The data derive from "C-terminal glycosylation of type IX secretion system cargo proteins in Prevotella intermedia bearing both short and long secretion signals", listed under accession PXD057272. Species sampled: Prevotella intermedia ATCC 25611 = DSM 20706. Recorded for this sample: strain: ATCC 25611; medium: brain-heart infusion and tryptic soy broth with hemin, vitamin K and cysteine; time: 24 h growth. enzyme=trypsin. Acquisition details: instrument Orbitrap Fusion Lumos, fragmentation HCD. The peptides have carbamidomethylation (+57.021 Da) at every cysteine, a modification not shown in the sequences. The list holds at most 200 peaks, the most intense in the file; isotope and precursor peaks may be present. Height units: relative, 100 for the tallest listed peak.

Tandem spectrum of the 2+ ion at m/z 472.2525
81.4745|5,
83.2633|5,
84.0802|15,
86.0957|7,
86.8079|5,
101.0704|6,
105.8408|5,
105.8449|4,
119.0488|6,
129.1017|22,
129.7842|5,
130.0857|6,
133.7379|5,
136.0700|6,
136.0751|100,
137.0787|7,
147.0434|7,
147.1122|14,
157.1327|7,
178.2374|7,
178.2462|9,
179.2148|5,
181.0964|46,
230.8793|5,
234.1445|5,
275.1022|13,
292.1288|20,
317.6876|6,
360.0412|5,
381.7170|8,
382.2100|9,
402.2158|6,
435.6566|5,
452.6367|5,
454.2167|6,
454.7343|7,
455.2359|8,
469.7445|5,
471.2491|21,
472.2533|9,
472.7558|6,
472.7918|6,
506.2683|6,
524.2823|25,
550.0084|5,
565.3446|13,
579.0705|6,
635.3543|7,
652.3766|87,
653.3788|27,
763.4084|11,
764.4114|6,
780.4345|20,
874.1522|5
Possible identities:
* YQSYVRK (high)
Chemical formula: C43H66N12O12
Monoisotopic mass: 942.4923 Da
Mass error: -2.0 ppm
Fragment ions: 84.0802: imm. K-NH3, 101.0704: imm. Q, 129.1017: y1-H2O, 130.0857: y1-NH3, 136.0751: imm. Y, 137.0787: imm. Y isotope, 147.1122: y1, 275.1022: b2-NH3, 292.1288: b2, 317.6876: y5-H2O++, 381.7170: y6-H2O++, 382.2100: y6-NH3++, 472.2533: parent++, 472.7558: parent++ isotope, 506.2683: internal SYVR, 565.3446: y4, 635.3543: y5-NH3, 652.3766: y5, 653.3788: y5 isotope, 763.4084: y6-NH3, 764.4114: y6-NH3 isotope, 780.4345: y6